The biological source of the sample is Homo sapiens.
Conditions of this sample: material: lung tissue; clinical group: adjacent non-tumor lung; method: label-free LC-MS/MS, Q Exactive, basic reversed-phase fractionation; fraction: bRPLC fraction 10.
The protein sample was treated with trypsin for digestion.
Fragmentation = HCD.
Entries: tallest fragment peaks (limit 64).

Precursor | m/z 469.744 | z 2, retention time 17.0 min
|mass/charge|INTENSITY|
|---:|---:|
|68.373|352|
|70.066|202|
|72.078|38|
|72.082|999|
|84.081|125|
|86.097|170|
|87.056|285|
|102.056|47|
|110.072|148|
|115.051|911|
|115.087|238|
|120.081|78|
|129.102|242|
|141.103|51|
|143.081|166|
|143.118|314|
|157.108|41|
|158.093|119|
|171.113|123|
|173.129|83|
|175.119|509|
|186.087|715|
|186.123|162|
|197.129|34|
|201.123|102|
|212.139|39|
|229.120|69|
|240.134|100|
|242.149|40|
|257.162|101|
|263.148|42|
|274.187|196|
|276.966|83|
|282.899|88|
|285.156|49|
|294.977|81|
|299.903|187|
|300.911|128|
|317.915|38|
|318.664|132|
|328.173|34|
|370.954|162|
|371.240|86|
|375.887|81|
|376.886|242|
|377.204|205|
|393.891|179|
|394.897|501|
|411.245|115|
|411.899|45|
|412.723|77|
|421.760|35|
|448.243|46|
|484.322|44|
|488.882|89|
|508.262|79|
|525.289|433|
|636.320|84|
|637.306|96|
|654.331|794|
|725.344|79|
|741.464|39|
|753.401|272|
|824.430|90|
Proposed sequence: (carb)-AAVENHVR
Match confidence: high
PTMs: carbamylation on the N-terminus
Elemental formula: C38H63N15O13
Monoisotopic mass: 937.4730 Da
Share of listed intensity explained: 62%
Observed mass: 937.473 Da
Fragment matches:
mz,ion
72.082,imm V
115.051,b_1
654.331,y_5
186.087,b_2
175.119,y_1
525.289,y_4
143.118,AV-CO internal
87.056,a_1
753.401,y_6
377.204,y_6 2+
274.187,y_2
110.072,imm H
318.664,y_5-H2O 2+
171.113,AV internal
158.093,a_2
411.245,y_3
201.123,VE-CO internal
257.162,a_3
637.306,y_5-NH3
824.430,y_7
636.320,y_5-H2O
508.262,y_4-NH3
412.723,y_7 2+
229.120,VE internal
285.156,b_3
102.056,imm E
263.148,y_4 2+
157.108,y_1-H2O